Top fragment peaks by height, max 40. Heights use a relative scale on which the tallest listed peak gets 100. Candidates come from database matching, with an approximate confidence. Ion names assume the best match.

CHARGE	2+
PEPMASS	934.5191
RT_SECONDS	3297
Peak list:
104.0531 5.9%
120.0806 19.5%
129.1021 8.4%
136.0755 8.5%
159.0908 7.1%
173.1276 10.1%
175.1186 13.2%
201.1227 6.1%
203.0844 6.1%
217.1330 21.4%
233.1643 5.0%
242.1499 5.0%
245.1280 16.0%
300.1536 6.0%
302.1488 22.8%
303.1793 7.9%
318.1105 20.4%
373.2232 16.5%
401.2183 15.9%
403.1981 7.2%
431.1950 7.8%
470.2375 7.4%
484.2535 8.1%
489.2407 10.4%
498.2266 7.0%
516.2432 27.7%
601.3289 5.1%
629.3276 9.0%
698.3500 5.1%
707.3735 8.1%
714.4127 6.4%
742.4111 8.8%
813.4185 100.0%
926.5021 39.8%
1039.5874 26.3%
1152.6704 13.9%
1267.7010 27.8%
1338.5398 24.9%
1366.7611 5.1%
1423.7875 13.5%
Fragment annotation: [(175.1186, "y1 +R"), (303.1793, "y3 +GA"), (489.2407, "y5 +GE"), (813.4185, "y8 +PQV"), (926.5021, "y9 +L"), (1039.5874, "y10 +L"), (1267.7010, "y12 +DL"), (1366.7611, "y13 +V"), (1423.7875, "y14 +G"), (201.1227, "b2 +SL"), (601.3289, "b6"), (1152.6704, "b11"), (484.2535, "b5-H2O"), (698.3500, "b7-H2O"), (173.1276, "a2"), (217.1330, "int(PF-CO)"), (245.1280, "int(PF)"), (302.1488, "int(PFG)"), (401.2183, "int(PFGV)"), (516.2432, "int(PFGVD)"), (629.3276, "int(PFGVDL)"), (120.0806, "immonium F")]
Assignment: SLPFGVDLLLPQVGEGAR (99%)
Modified residues: none
Elemental formula: C85H138N22O25
Calculated monoisotopic mass: 1867.0203 Da
Precursor error: +1.8 ppm
Bond coverage: 11 of 17
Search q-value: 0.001
Protein match: Nitronate monooxygenase domain-containing protein (PCOR1329_LOCUS76413, A0ABN9XG45)
Neutral mass: 1867.024 Da

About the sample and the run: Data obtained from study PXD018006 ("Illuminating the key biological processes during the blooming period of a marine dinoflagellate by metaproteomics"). Taxonomy: Prorocentrum donghaiense. Sample details: material: cells (field phytoplankton); setting: coastal sea, dinoflagellate bloom area; extract: tryptic peptides, high-pH reversed-phase fraction. Digested with trypsin. Precursors were fragmented using HCD; instrument: Q Exactive HF.